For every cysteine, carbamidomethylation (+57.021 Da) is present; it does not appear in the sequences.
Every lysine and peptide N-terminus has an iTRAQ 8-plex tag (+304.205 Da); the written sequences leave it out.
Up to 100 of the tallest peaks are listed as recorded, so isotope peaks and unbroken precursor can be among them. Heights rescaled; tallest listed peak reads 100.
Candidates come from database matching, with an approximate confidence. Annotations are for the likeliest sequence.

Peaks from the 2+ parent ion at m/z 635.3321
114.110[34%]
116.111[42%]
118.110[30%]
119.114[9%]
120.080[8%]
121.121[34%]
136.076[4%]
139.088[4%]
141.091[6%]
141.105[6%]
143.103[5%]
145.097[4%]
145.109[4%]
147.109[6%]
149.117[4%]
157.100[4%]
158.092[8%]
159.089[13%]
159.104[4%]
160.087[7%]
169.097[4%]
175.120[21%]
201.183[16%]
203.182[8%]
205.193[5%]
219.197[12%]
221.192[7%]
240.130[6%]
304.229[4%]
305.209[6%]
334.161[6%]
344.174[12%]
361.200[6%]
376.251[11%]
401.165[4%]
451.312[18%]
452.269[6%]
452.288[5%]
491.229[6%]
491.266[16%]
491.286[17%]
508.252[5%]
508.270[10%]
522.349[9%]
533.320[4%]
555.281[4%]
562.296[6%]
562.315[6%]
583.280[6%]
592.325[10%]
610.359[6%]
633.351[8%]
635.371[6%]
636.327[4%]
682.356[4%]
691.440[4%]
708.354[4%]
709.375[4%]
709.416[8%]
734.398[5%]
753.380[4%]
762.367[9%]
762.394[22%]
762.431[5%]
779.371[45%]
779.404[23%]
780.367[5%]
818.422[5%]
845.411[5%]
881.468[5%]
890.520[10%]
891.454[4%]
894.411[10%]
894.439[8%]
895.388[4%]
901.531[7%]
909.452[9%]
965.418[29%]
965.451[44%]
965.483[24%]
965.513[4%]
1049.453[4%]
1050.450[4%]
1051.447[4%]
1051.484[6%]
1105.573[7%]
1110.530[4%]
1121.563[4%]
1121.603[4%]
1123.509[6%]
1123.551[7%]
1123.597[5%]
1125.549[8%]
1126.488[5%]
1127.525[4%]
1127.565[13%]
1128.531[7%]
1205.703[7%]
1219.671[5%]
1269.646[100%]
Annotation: 175.12 y1 +R | 361.20 y2 +W | 508.27 y3 +F | 708.35 y5 +AE | 894.41 y7 +DA | 376.25 b1 +A | 491.29 b2 +D | 562.32 b3 +A | 633.35 b4 +A | 762.39 b5 +E | 909.45 b6 +F | 158.09 y1-NH3 | 344.17 y2-NH3 | 762.37 y6-NH3 | 891.45 b6-H2O | 734.40 a5 | 881.47 a6 | 159.09 W immonium | 114.11 reporter ion | 116.11 reporter ion | 118.11 reporter ion | 119.11 reporter ion | 121.12 reporter ion
Best hit: ADAAEFWR, probability 0.99
Formula: C51[13C]7H84N15[15N]O16 | Theoretical neutral mass: 1268.6456 Da | Precursor error: +3.2 ppm | Matched intensity: 32% | Cleavages seen: 7 of 7 | Order not shown by the fragments: none

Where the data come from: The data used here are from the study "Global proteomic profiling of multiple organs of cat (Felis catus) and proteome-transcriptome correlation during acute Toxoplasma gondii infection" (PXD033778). The sample derives from Felis catus. The sample: time: 7 days post-infection. The protease used was trypsin. Note that the instrument was TripleTOF 5600.